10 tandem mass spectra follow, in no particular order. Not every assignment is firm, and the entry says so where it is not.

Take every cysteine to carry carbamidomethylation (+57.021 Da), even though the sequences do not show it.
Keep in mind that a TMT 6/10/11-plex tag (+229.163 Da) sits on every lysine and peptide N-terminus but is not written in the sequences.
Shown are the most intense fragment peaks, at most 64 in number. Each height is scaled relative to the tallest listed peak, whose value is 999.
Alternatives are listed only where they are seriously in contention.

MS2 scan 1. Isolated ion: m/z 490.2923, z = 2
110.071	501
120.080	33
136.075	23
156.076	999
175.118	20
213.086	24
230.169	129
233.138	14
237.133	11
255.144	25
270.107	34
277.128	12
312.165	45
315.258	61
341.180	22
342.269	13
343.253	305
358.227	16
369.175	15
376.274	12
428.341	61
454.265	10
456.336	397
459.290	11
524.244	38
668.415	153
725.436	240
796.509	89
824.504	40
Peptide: LIPDGVH (probable, 95%)
Chemical formula: C42[13C]4H75N10[15N]O12; Source protein: 60S ribosomal protein L10 (NEMVEDRAFT_v1g178746, A7RJH6); Residues: 190-196; Precursor neutral mass: 978.570 Da; Residues whose order the peaks leave open: P3-D4
Annotated peaks: 156.076 (y1) | 110.071 (imm. H) | 456.336 (b2) | 343.253 (b1) | 725.436 (b5) | 668.415 (b4) | 230.169 (intact tag) | 796.509 (a6) | 428.341 (a2) | 315.258 (a1) | 312.165 (y3) | 824.504 (b6) | 524.244 (y5) | 270.107 (int(PDG)) | 255.144 (y2) | 213.086 (int(PD)) | 369.175 (int(PDGV)) | 237.133 (y2-H2O)

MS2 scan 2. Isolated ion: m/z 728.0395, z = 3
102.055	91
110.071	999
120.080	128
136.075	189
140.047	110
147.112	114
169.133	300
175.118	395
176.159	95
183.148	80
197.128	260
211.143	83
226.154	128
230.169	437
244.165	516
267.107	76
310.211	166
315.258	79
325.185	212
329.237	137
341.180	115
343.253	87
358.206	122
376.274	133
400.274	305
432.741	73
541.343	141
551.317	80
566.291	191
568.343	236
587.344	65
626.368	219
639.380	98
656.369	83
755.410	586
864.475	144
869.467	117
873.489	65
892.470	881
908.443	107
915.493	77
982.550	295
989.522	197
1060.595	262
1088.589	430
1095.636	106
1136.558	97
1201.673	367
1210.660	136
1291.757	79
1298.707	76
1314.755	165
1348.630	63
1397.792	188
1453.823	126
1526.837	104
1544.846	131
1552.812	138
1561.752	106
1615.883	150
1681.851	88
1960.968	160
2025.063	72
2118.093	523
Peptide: ISTM[+15.9949]RPDIDNIDEYVR (possible, 60%)
Precursor neutral mass: 2181.097 Da
Annotated peaks: 230.169 (intact tag) | 175.118 (y1) | 982.550 (b7-CH4SO) | 566.291 (y4) | 136.075 (imm. Y) | 1552.812 (b12-CH4SO) | 1210.660 (b9-CH4SO) | 908.443 (y7) | 1095.636 (b8-CH4SO) | 1136.558 (y9) | 102.055 (imm. E) | 1681.851 (b13-CH4SO) | 343.253 (b1) | 315.258 (a1) | 1348.630 (y11)

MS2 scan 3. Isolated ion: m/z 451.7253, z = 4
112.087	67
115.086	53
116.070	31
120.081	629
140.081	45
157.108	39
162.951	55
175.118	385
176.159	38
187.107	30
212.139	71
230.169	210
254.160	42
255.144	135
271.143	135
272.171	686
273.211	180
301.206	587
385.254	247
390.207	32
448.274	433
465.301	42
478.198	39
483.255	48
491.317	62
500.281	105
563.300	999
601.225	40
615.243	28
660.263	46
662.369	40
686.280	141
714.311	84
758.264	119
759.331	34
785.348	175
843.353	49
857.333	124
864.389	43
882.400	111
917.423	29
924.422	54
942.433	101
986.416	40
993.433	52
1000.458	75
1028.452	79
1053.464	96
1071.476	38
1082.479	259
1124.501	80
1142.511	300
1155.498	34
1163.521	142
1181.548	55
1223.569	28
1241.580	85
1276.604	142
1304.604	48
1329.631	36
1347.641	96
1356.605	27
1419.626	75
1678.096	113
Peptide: AFDVAEQYLDIPR with a calcium ion in place of two protons (+37.947 Da); the site is not settled (probable, 90%)
Source protein: Alpha actinin (NEMVEDRAFT_v1g206855, A7S4X0); Residues: 204-216; Precursor neutral mass: 1802.872 Da
Annotated peaks: 563.300 (b3) | 272.171 (y2) | 120.081 (imm. F) | 301.206 (b1) | 448.274 (b2) | 175.118 (y1) | 1142.511 (y9) | 385.254 (y3) | 230.169 (intact tag) | 273.211 (a1) | 1276.604 (a9) | 255.144 (y2-NH3) | 500.281 (y4) | 1053.464 (y8-H2O) | 1241.580 (y10) | 1124.501 (y9-H2O) | 1028.452 (b7) | 1000.458 (a7) | 1419.626 (b10) | 112.087 (imm. R-NH3) | 483.255 (y4-NH3) | 1304.604 (b9) | 254.160 (y2-H2O) | 662.369 (b4) | 157.108 (y1-H2O) | 1071.476 (y8) | 1223.569 (y10-H2O) | 1356.605 (y11)

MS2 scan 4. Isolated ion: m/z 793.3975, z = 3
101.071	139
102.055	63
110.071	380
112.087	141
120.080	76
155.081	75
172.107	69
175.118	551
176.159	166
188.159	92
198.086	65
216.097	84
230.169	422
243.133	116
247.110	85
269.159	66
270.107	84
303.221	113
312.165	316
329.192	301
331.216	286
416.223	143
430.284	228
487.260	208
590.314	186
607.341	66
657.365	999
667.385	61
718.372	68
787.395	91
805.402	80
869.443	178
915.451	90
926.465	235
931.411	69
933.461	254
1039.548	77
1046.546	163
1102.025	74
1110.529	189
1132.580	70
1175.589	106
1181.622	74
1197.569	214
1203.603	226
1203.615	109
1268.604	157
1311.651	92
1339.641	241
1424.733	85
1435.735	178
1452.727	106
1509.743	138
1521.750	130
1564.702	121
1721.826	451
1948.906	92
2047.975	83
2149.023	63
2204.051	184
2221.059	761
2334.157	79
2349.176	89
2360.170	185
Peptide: TVCQSQLEAALGPDGIASPGR with a sodium ion in place of a proton (+21.982 Da) (unlocalised) (probable, 90%)
Source protein: Thyroglobulin type-1 domain-containing protein (NEMVEDRAFT_v1g113598, A7SCV6); Residues: 55-75; Precursor neutral mass: 2377.171 Da
Annotated peaks: 657.365 (y7) | 175.118 (y1) | 1721.826 (b14) | 230.169 (intact tag) | 312.165 (y3-NH3) | 329.192 (y3) | 331.216 (b1) | 933.461 (b6) | 1339.641 (b10) | 926.465 (y10) | 430.284 (b2) | 1197.569 (b8) | 487.260 (y5) | 590.314 (b3) | 869.443 (y9) | 1046.546 (b7) | 1268.604 (b9) | 416.223 (y4) | 112.087 (imm. R-NH3) | 101.071 (imm. Q) | 1509.743 (b12) | 303.221 (a1) | 1452.727 (b11) | 1948.906 (y19) | 1311.651 (a10) | 787.395 (y16^2) | 915.451 (b6-H2O) | 1424.733 (a11) | 216.097 (int(QS)) | 270.107 (int(GPD)) | 2047.975 (y20) | 805.402 (b5) | 1039.548 (y11) | 155.081 (int(GP)) | 1181.622 (y13) | 718.372 (b4) | 198.086 (int(QS-H2O))

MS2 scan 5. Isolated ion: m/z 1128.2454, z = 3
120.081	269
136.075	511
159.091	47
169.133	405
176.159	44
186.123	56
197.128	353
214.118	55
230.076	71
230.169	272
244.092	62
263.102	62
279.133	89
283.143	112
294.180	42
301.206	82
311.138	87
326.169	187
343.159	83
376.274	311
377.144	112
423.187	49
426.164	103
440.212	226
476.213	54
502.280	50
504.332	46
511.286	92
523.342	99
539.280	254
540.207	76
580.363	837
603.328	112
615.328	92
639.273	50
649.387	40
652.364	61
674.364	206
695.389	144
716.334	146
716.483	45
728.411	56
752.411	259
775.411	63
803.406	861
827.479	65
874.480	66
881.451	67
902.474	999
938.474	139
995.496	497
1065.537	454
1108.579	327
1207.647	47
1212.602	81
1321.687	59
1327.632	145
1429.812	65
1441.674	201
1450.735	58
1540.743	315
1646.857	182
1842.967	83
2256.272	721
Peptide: ASNTAEVYFDNVPVPVENVLGGEGN[+0.9840]GFK (confident, 99%)
Chemical formula: C146[13C]8H234N34[15N]2O49; Source protein: Very long-chain specific acyl-CoA dehydrogenase, mitochondrial (NEMVEDRAFT_v1g226991, A7SA87); Residues: 230-257; Precursor neutral mass: 3381.714 Da; Residues whose order the peaks leave open: S2-N3, P13-V14
Annotated peaks: 902.474 (b7) | 803.406 (b6) | 580.363 (y3) | 136.075 (imm. Y) | 995.496 (y8) | 1065.537 (b8) | 169.133 (int(VP-CO)) | 197.128 (int(VP)) | 1108.579 (y9) | 1540.743 (b12) | 376.274 (y1) | 230.169 (intact tag) | 120.081 (imm. F) | 752.411 (y5) | 539.280 (int(PVENV)) | 440.212 (int(PVEN)) | 674.364 (b5) | 1441.674 (b11) | 326.169 (int(PVE)) | 1646.857 (y14) | 1327.632 (b10) | 695.389 (y4) | 938.474 (y7) | 377.144 (int(FDN)) | 283.143 (int(YF-CO)) | 603.328 (b4) | 426.164 (int(YFD)) | 523.342 (y2) | 311.138 (int(YF)) | 1842.967 (y16) | 343.159 (int(VEN)) | 301.206 (b1) | 1212.602 (b9) | 540.207 (int(YFDN)) | 230.076 (int(DN)) | 881.451 (y6) | 874.480 (a7) | 775.411 (y13^2) | 244.092 (int(EN)) | 263.102 (int(FD)) | 652.364 (int(PVENVL)) | 1321.687 (y11) | 1450.735 (y12) | 186.123 (int(NV-CO)) | 214.118 (int(NV)) | 476.213 (int(FDNV)) | 502.280 (b3) | 1207.647 (y10) | 294.180 (int(PVP))

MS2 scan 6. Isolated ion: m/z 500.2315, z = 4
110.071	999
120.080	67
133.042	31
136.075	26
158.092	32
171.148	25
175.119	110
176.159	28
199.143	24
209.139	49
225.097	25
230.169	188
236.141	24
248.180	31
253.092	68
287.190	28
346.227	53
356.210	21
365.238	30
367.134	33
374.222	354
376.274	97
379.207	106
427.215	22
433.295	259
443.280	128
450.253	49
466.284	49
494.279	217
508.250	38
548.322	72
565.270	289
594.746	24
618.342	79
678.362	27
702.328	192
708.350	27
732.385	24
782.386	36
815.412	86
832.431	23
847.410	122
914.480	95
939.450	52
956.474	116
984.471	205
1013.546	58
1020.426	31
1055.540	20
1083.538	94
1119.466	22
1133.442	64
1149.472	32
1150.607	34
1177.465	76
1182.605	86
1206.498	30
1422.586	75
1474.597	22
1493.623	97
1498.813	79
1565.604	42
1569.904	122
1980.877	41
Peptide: YTPSNSMELCDGK and a calcium ion in place of two protons (+37.947 Da), position not fixed by the fragments (probable, 90%)
Source protein: Laminin G domain-containing protein (NEMVEDRAFT_v1g110991, A7SAH0); Residues: 19-31; Precursor neutral mass: 1996.897 Da
Annotated peaks: 433.295 (y2) | 494.279 (b2) | 230.169 (intact tag) | 376.274 (y1) | 1177.465 (b8) | 548.322 (y3) | 466.284 (a2) | 1565.604 (b11) | 1149.472 (a8) | 133.042 (imm. C(cam)) | 1206.498 (y8) | 365.238 (a1) | 708.350 (y4) | 678.362 (b4) | 136.075 (imm. Y) | 594.746 (y8-H2O^2) | 1119.466 (y7)

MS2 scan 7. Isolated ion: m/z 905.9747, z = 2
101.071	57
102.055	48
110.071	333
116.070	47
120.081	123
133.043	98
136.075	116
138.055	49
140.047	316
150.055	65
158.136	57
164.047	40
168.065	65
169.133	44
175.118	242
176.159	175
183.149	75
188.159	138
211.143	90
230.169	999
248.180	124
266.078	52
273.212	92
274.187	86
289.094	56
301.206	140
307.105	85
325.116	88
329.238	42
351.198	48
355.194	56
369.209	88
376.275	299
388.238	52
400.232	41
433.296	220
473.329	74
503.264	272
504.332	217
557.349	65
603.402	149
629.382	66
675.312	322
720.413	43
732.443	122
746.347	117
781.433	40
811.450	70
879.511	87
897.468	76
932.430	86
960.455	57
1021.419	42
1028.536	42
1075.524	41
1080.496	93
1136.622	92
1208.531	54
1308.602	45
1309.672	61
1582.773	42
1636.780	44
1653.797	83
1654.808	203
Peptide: ASN[+0.9840]GDAWFEVAGK (confident, 99%)
Chemical formula: C76[13C]8H125N17[15N]2O25; Source protein: Stress-70 protein, mitochondrial (NEMVEDRAFT_v1g86017, A7RLN7); Residues: 106-118; Precursor neutral mass: 1809.935 Da; Residues whose order the peaks leave open: G4-D5
Annotated peaks: 230.169 (intact tag) | 675.312 (b5) | 376.275 (y1) | 503.264 (b3) | 433.296 (y2) | 504.332 (y3) | 603.402 (y4) | 301.206 (b1) | 120.081 (imm. F) | 732.443 (y5) | 746.347 (b6) | 273.212 (a1) | 1136.622 (y8) | 879.511 (y6) | 932.430 (b7) | 1208.531 (b9) | 388.238 (b2) | 102.055 (imm. E)

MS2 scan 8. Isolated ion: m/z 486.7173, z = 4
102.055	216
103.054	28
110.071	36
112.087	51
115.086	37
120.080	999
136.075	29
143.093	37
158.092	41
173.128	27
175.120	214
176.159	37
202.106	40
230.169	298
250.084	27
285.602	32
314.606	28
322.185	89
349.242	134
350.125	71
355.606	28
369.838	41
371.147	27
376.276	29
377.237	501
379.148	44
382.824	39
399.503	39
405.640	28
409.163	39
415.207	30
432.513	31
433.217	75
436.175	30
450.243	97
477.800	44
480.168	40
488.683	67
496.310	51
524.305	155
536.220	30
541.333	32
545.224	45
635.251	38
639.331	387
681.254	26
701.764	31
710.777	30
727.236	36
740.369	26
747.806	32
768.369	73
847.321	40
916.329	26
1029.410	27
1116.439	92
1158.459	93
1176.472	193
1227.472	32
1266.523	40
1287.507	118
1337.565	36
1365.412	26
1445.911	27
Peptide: FFDESIQCAEQFR with a calcium ion in place of two protons (+37.947 Da); the site is not settled (probable, 90%)
Source protein: Uncharacterized protein (NEMVEDRAFT_v1g199871, A7RNV2); Residues: 167-179; Precursor neutral mass: 1942.840 Da
Annotated peaks: 120.080 (imm. F) | 377.237 (b1) | 639.331 (b3) | 230.169 (intact tag) | 102.055 (imm. E) | 175.120 (y1) | 1176.472 (y9) | 524.305 (b2) | 349.242 (a1) | 1287.507 (y10-H2O) | 450.243 (y3) | 1158.459 (y9-H2O) | 322.185 (y2) | 433.217 (y3-NH3) | 768.369 (b4) | 488.683 (y7^2) | 112.087 (imm. R-NH3) | 496.310 (a2) | 545.224 (y8^2) | 158.092 (y1-NH3) | 480.168 (y7-NH3^2) | 701.764 (y11-H2O^2) | 536.220 (y8-H2O^2) | 710.777 (y11^2)

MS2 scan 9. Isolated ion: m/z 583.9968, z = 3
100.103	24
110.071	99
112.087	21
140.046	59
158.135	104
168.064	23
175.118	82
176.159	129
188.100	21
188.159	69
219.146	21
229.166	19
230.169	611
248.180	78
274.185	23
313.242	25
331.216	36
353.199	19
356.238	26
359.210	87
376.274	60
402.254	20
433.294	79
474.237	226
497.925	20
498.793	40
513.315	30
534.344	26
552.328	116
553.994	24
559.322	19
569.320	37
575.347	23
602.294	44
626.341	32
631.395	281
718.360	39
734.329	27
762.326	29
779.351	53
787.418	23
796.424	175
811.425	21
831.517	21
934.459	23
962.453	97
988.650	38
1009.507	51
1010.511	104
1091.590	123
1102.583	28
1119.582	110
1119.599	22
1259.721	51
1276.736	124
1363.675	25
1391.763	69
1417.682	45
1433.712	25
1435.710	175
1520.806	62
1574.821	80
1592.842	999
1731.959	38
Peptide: EDQCKPTGK (likely, 75%)
Precursor neutral mass: 1748.969 Da
Annotated peaks: 230.169 (intact tag) | 631.395 (y4) | 474.237 (b2) | 1276.736 (y7) | 1091.590 (a5) | 1119.582 (b5) | 359.210 (b1) | 433.294 (y2) | 1391.763 (y8) | 376.274 (y1) | 1259.721 (y7-NH3) | 602.294 (b3) | 988.650 (y5) | 331.216 (a1) | 762.326 (b4) | 734.329 (a4) | 534.344 (y3)

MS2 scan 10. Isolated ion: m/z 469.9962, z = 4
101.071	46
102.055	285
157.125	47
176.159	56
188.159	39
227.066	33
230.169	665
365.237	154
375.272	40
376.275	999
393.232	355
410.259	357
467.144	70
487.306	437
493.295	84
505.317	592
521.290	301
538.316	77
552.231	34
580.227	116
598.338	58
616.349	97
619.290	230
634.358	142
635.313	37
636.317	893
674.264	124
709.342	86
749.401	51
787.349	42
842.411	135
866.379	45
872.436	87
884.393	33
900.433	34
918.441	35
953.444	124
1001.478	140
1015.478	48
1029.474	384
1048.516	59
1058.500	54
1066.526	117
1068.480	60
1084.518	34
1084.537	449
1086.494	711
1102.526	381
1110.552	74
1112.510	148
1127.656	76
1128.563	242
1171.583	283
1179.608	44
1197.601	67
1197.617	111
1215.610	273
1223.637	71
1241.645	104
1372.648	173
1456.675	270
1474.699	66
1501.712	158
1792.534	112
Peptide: YQDILETLEEK plus a calcium ion in place of two protons (+37.947 Da), site not determined (probable, 90%)
Source protein: Large ribosomal subunit protein uL13 (NEMVEDRAFT_v1g188032, A7SBZ8); Residues: 149-159; Precursor neutral mass: 1875.956 Da
Annotated peaks: 376.275 (y1) | 636.317 (b3) | 230.169 (intact tag) | 505.317 (y2) | 487.306 (y2-H2O) | 1029.474 (b6) | 393.232 (b1) | 521.290 (b2) | 102.055 (imm. E) | 1128.563 (y7) | 619.290 (b3-NH3) | 1372.648 (b9) | 365.237 (a1) | 1112.510 (b7-H2O) | 634.358 (y3) | 1001.478 (a6) | 1241.645 (y8) | 616.349 (y3-H2O) | 493.295 (a2) | 1110.552 (y7-H2O) | 1223.637 (y8-H2O) | 749.401 (b4) | 1015.478 (y6) | 101.071 (imm. Q)

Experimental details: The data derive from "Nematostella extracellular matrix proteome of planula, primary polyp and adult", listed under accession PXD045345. Species of origin: Nematostella vectensis. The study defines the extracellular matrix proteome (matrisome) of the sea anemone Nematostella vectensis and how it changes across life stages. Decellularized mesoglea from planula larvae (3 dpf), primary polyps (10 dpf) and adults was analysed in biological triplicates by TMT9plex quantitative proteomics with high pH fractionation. The protein sample was treated with trypsin for digestion. What were the spectra measured on? Q Exactive.